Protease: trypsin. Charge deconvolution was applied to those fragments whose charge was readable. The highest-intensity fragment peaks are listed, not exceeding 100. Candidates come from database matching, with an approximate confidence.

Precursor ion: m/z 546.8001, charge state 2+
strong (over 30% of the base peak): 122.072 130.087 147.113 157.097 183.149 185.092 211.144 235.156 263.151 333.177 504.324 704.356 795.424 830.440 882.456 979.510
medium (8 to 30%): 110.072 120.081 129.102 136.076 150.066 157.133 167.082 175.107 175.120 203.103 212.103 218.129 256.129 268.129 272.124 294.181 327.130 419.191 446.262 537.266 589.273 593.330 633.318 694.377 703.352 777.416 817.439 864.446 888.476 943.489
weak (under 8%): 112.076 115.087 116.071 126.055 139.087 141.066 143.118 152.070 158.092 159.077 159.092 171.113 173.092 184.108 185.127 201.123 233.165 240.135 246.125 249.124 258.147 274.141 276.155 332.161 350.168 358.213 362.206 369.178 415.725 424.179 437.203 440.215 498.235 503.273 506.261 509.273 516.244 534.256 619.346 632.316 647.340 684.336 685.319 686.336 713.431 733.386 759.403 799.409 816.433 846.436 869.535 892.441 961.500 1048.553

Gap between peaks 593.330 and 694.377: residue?
The step is 101.047; threonine (T) has residue mass 101.048 and matches it.

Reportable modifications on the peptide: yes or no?
No, none.

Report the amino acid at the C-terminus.
Residue: lysine (K).

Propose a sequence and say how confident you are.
{"LPSTTFIGEK": 0.99}

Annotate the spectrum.
882.456 -> y8, 979.510 -> y9, 333.177 -> y3, 795.424 -> y7, 130.087 -> y1-NH3, 147.113 -> y1, 183.149 -> a2, 211.144 -> b2, 129.102 -> y1-H2O, 446.262 -> y4, 694.377 -> y6, 120.081 -> immonium F, 593.330 -> y5, 817.439 -> b8, 864.446 -> y8-H2O, 777.416 -> y7-H2O, 961.500 -> y9-H2O, 534.256 -> internal PSTTF, 258.147 -> y2-H2O, 437.203 -> internal STTF, 619.346 -> a6, 276.155 -> y2, 647.340 -> b6, 362.206 -> internal TFI